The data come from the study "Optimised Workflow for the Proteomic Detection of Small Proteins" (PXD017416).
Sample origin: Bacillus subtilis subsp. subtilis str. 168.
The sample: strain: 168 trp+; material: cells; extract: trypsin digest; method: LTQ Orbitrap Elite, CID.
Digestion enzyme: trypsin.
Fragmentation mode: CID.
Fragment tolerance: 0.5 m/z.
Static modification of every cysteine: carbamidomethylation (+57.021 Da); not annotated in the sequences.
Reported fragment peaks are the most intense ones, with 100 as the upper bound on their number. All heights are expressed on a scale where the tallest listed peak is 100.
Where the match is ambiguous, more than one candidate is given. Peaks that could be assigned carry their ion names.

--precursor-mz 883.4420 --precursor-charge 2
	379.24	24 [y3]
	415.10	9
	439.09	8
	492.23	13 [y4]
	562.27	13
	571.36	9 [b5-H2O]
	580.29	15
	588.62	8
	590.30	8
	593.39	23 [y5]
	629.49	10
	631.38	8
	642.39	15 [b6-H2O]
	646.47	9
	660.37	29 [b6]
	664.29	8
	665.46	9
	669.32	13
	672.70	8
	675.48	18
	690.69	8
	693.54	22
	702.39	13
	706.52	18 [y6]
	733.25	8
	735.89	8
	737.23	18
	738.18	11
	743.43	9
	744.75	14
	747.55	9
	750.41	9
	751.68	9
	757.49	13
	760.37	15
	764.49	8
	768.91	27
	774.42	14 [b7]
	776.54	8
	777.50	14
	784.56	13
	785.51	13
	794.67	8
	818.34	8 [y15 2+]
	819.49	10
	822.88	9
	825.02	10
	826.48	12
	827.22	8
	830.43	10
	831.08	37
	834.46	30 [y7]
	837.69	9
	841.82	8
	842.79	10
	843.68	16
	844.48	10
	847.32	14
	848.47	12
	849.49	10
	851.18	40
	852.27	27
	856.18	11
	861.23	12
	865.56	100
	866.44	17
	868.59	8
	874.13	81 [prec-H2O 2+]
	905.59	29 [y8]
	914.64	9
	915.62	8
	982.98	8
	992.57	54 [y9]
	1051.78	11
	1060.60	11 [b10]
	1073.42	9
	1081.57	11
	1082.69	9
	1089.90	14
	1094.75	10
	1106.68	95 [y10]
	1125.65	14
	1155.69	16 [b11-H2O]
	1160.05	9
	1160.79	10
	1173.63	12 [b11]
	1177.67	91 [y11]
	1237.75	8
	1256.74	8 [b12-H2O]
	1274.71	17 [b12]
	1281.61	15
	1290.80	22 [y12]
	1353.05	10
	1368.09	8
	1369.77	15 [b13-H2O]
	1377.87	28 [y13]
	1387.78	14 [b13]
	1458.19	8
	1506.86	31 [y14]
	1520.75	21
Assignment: MQESLANSAQLTITMK, probability 99%
Modified residues: none | Chemical formula: C73H128N20O26S2 | Calculated mass: 1764.8750 Da | Error: -3.1 ppm | Cleavages seen: 13 of 15 | Residues whose order the peaks leave open: T14-K16